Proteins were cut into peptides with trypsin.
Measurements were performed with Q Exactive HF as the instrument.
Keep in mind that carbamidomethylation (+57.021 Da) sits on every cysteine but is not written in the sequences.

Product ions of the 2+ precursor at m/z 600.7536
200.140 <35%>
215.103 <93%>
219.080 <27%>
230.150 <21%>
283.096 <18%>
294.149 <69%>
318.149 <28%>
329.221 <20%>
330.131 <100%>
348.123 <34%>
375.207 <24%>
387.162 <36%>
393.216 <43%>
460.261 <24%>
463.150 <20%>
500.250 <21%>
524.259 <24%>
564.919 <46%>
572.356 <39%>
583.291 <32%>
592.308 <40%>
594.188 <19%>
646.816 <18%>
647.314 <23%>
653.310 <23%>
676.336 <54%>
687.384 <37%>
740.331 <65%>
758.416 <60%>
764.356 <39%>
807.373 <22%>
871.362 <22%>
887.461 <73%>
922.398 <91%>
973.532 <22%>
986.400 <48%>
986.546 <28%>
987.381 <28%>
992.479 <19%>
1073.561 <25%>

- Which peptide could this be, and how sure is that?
  DVDMSEMVM(ox)K
Match confidence: 0.95

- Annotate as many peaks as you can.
  330.131 → b(3)+
215.103 → b(2)+
922.398 → y(8)-CH4SO+
294.149 → y(2)+
740.331 → y(6)+
676.336 → y(6)-CH4SO+
986.400 → y(8)+
393.216 → y(3)+
348.123 → MSE internal
318.149 → y(5)-H2O++
375.207 → y(3)-H2O+
524.259 → y(4)+
460.261 → y(4)-CH4SO+
653.310 → y(5)+
871.362 → y(7)+
807.373 → y(7)-CH4SO+
230.150 → y(2)-CH4SO+
329.221 → y(3)-CH4SO+
463.150 → DMSE internal

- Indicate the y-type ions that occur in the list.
  y2, y3, y4, y5, y6, y7 and y8.